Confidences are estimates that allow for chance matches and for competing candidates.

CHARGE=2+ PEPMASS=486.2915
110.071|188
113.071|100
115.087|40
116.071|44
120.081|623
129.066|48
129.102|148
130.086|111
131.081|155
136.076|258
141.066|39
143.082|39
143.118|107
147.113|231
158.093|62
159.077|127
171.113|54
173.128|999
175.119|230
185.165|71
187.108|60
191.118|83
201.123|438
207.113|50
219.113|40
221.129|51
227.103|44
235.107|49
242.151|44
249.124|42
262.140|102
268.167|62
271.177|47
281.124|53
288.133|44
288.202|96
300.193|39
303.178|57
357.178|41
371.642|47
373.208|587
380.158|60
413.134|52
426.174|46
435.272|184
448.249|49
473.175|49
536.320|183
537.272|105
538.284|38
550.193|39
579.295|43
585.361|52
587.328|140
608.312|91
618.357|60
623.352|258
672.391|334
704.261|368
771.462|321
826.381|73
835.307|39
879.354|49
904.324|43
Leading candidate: SLVSVLPEK
Reliability: almost certain, 99%
Molecular formula: C44H78N10O14
Theoretical neutral mass: 970.5699 Da
Backbone bonds with an ion: 5 of 8
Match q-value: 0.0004
Taxon: Mus musculus
Precursor neutral mass: 970.568 Da
Annotated peaks: 129.102 is y1-H2O+ | 130.086 is y1-NH3+ | 147.113 is y1+ | 173.128 is a2+ | 201.123 is b2+ | 300.193 is b3+ | 373.208 is y3+ | 585.361 is y5+ | 672.391 is y6+ | 771.462 is y7+
Apparently also in the isolation window: SGSHGYDMSTFIR (3+, m/z 486.55): 175.119 is y1+ | 288.202 is y2+ | 426.174 is b5+ | 435.272 is y3+ | 536.320 is y4+ | 623.352 is y5+ | 704.261 is b7+ | 835.307 is b8+

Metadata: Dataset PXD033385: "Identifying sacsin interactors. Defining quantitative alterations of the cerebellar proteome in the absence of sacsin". Species in the dataset: Homo sapiens and Mus musculus. Mouse cerebellum lysed in 8 M urea, in-solution trypsin digestion, label-free nLC-ESI-MS/MS on Orbitrap Exploris 480; sacsin immunoprecipitation eluates from differentiated SH-SY5Y cells analysed on Q Exactive HF. Sample conditions: strain: C57BL/6; material: cerebellum; genotype: wild type; extract: whole tissue lysate (8 M urea); method: Orbitrap Exploris 480. Proteolysis: trypsin. Fragmented by HCD.